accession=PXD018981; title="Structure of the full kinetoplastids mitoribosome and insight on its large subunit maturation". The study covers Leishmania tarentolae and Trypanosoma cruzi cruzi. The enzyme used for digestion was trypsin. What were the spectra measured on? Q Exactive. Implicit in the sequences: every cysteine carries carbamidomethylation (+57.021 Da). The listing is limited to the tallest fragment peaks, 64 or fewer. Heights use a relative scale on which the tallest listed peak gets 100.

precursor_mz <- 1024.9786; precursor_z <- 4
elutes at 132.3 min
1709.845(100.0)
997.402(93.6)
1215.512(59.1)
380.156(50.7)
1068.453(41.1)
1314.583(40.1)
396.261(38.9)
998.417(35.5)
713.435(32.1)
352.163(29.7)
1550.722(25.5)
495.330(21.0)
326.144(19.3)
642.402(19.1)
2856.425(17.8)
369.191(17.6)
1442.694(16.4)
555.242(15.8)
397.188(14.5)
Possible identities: {"GPNGASAGVGAQHSQCFGPWYASVPGLKVFAPYSCEDAR picked at isotope +1": 0.60}
Marked peaks:
ion	m/z
b(4)	326.144
a(5)	369.191
b(5)-17	380.156
int PGLK	396.261
b(5)	397.188
int PGLKV	495.330
b(7)	555.242
int PGLKVF	642.402
y(8)	997.402
y(9)	1068.453
y(10)	1215.512
y(11)	1314.583
y(12)	1442.694
y(15)	1709.845